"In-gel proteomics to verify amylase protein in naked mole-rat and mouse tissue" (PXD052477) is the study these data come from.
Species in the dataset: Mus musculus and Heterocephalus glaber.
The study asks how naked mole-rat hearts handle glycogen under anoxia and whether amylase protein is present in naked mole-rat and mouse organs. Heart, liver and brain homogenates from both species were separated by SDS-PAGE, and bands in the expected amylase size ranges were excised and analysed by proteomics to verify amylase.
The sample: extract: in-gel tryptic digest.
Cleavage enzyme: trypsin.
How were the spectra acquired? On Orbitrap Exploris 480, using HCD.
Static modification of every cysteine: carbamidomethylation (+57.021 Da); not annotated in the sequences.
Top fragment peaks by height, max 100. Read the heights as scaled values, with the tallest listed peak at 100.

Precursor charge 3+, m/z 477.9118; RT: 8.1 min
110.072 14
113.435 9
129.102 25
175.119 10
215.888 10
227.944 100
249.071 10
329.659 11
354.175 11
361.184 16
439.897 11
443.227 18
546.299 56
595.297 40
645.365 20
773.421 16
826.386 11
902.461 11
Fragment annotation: [(175.119, "y1 +R"), (361.184, "y3 +EG"), (546.299, "y5 +GK"), (645.365, "y6 +V"), (773.421, "y7 +Q"), (902.461, "y8 +E"), (595.297, "y11++ +DTA"), (439.897, "y12+++ +K"), (443.227, "y8-NH3++")]
Proposed peptide: NKDTAEQVGKEGR
Est. probability: 99%
Also possible: -
Chemical formula: C57H98N20O23 | Bond coverage: 8 of 12 | Taxon: Heterocephalus glaber | Observed mass: 1430.714 Da